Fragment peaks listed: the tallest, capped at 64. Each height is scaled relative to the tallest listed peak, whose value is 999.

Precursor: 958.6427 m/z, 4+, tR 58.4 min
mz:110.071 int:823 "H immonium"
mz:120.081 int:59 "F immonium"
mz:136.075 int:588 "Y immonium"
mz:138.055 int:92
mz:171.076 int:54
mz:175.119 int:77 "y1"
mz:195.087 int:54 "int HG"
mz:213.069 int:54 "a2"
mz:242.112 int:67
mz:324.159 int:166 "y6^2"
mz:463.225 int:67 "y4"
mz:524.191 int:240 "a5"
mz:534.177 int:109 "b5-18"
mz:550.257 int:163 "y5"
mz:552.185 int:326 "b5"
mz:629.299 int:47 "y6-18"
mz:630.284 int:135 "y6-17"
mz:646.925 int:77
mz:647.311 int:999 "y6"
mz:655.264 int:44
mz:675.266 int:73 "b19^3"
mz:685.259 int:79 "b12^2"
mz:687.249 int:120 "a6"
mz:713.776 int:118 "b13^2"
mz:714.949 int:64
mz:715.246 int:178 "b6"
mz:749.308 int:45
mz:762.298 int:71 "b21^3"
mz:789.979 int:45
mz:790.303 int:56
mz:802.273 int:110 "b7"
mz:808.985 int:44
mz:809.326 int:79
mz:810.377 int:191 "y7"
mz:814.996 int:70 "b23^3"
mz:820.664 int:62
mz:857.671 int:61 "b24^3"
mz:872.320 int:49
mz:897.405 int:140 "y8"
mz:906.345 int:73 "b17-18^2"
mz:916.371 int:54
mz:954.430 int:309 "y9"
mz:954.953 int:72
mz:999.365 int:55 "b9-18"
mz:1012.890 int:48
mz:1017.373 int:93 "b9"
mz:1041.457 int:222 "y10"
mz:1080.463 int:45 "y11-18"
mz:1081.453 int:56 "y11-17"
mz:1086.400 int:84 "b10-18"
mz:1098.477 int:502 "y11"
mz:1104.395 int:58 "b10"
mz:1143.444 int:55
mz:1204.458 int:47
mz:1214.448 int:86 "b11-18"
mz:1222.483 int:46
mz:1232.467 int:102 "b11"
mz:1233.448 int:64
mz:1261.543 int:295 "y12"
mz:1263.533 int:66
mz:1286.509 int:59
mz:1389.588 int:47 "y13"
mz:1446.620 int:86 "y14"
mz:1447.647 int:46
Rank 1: C[Pyro-carbamidomethyl]PSSHYSSQSQHGVGC[Carbamidomethyl]SHGFNTGQYGSGSYPSSNSR
Estimated probability: 70%
Not ruled out: none

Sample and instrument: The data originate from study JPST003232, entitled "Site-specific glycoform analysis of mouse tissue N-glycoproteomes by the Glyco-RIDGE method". The sample was sourced from Mus musculus. Experimental condition: material: stomach. The protein sample was treated with trypsin for digestion. MS instrument: LTQ Orbitrap Velos.